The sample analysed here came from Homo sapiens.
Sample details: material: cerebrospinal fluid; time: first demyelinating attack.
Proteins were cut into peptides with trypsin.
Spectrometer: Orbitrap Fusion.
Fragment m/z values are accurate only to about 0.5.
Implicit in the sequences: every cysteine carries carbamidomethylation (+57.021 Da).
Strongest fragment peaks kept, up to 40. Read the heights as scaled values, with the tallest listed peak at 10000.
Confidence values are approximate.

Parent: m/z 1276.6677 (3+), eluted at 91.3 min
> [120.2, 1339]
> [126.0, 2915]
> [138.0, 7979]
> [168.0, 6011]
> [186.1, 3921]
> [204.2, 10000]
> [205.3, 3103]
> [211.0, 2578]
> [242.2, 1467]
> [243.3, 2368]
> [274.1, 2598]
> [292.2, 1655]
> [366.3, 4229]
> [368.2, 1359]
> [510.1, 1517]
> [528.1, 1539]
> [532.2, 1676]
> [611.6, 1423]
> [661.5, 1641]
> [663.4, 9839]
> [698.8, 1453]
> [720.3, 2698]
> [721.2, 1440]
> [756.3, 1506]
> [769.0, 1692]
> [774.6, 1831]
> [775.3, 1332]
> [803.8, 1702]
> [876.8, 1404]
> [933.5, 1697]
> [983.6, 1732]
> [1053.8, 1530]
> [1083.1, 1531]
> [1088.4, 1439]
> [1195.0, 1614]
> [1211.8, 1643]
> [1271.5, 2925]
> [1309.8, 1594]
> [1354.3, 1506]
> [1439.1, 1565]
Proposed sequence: FSISRDYNLNDILLQLGIEEAFTSKADLSGITGAR
How sure: fairly confident
Chemical formula: C169H271N45O56
Monoisotopic mass: 3826.9741 Da
Precursor mass error: +1.9 ppm
Bonds covered: 8 of 34
From protein: Alpha-1-antichymotrypsin (SERPINA3, P01011)
Organism: Homo sapiens
Observed mass: 3826.981 Da
Order not fixed by the main ion series: F1-N8, L9-N10, Q15-G17, I18-D27, S29-R35
Annotation: immonium F = 120.2; y7 = 661.5; b11++ = 663.4; b12++ = 720.3; y8 = 774.6; y18++ = 933.5; b8 = 983.6; y21++ = 1083.1; y25++ = 1309.8